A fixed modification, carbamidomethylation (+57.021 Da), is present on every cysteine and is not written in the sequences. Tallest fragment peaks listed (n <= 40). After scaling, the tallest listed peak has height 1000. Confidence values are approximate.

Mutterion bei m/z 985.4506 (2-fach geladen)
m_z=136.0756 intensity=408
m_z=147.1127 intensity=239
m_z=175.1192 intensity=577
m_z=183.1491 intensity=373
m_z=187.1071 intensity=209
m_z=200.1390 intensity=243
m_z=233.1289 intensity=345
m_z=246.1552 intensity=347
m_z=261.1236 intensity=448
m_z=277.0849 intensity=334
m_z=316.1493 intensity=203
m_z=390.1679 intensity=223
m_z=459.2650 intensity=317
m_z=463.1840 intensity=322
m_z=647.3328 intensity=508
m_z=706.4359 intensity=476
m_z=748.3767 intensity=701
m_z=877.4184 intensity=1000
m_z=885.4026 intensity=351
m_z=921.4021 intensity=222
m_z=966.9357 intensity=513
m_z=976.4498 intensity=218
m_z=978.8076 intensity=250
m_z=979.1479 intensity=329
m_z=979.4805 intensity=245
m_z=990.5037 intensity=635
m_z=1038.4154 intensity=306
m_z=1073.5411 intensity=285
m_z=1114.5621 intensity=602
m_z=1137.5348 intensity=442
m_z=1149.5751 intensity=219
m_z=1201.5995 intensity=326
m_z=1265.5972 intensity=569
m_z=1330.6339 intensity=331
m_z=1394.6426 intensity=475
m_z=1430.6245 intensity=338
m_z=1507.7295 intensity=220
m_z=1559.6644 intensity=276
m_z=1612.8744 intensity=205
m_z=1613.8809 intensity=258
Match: SVEM(+15.99)LEQM(+15.99)IETGMNVAR (firm, 99%)
Elemental formula: C79H136N22O30S3; Monoisotopic mass: 1968.8955 Da; Precursor error: -4.5 ppm; Share of listed intensity explained: 55%; Bond coverage: 13 of 16; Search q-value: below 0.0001; Observed mass: 1968.887 Da
Peak identities:
m_z=136.0756 intensity=408 id=unassigned
m_z=147.1127 intensity=239 id=unassigned
m_z=175.1192 intensity=577 id=y1
m_z=183.1491 intensity=373 id=unassigned
m_z=187.1071 intensity=209 id=b2
m_z=200.1390 intensity=243 id=unassigned
m_z=233.1289 intensity=345 id=unassigned
m_z=246.1552 intensity=347 id=y2
m_z=261.1236 intensity=448 id=unassigned
m_z=277.0849 intensity=334 id=internal EM(+15.99)
m_z=316.1493 intensity=203 id=b3
m_z=390.1679 intensity=223 id=internal EM(+15.99)L
m_z=459.2650 intensity=317 id=y4
m_z=463.1840 intensity=322 id=b4
m_z=647.3328 intensity=508 id=y6
m_z=706.4359 intensity=476 id=unassigned
m_z=748.3767 intensity=701 id=y7
m_z=877.4184 intensity=1000 id=y8
m_z=885.4026 intensity=351 id=unassigned
m_z=921.4021 intensity=222 id=unassigned
m_z=966.9357 intensity=513 id=unassigned
m_z=976.4498 intensity=218 id=precursor-H2O++
m_z=978.8076 intensity=250 id=unassigned
m_z=979.1479 intensity=329 id=unassigned
m_z=979.4805 intensity=245 id=unassigned
m_z=990.5037 intensity=635 id=y9
m_z=1038.4154 intensity=306 id=unassigned
m_z=1073.5411 intensity=285 id=y10-CH4SO
m_z=1114.5621 intensity=602 id=unassigned
m_z=1137.5348 intensity=442 id=y10
m_z=1149.5751 intensity=219 id=unassigned
m_z=1201.5995 intensity=326 id=y11-CH4SO
m_z=1265.5972 intensity=569 id=y11
m_z=1330.6339 intensity=331 id=y12-CH4SO
m_z=1394.6426 intensity=475 id=y12
m_z=1430.6245 intensity=338 id=unassigned
m_z=1507.7295 intensity=220 id=y13
m_z=1559.6644 intensity=276 id=unassigned
m_z=1612.8744 intensity=205 id=unassigned
m_z=1613.8809 intensity=258 id=unassigned

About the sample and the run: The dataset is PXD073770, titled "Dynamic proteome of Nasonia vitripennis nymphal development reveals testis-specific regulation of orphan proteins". This one is from Nasonia vitripennis. The sample was digested using trypsin. Instrument used: Q Exactive HF.